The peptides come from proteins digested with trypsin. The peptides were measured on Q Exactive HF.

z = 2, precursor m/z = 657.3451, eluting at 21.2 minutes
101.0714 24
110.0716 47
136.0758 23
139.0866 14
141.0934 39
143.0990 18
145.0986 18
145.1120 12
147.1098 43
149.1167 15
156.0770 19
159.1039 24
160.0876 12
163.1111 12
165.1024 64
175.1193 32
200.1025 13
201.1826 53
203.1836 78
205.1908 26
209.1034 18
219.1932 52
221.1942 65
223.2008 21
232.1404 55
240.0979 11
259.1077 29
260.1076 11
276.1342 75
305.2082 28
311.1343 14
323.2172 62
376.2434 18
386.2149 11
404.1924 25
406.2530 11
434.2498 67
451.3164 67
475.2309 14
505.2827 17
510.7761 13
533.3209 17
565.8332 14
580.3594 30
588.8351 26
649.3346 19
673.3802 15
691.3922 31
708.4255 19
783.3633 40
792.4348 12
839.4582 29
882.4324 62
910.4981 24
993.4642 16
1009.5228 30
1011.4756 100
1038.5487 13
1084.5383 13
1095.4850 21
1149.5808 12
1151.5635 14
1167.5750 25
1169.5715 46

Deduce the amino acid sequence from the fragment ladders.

A precursor at m/z 657.3451 with charge 2+ means a neutral mass of 1312.676 Da.

y series from the C-terminal end, starting value H2O + H+ (19.018):
y1 451.3164: +432.2986 = K(+304.21)
y2 580.3594: +129.0430 = E
y3 708.4255: +128.0661 = Q
y4 839.4582: +131.0327 = M
y5 910.4981: +71.0399 = A
y6 1038.5487: +128.0506 = Q
Delta (MH+ - last y): 275.13 = maybe F + Q; order not shown

b series from the N-terminal end, starting value H+ (1.007):
b2 276.1342: +275.1269 = maybe F + Q; order not shown
b3 404.1924: +128.0582 = Q
b4 475.2309: +71.0385 = A

Putting the steps together: (275.1269 Da)QAMQEK[iTRAQ8plex]. This is not a full sequence.

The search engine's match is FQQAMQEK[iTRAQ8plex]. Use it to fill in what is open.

The gap of 275.1269 is FQ, calculated 275.127.
Calculated mass 1312.675 Da; observed 1312.676 Da.

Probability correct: 0.99
Identified fragments: 451.32 y1 +K[iTRAQ8plex], 580.36 y2 +E, 708.43 y3 +Q, 839.46 y4 +M, 910.50 y5 +A, 1038.55 y6 +Q, 276.13 b2 +FQ, 404.19 b3 +Q, 475.23 b4 +A, 691.39 y3-17, 510.78 y6-18^2+, 1149.58 y7-17, 259.11 b2-17, 101.07 imm Q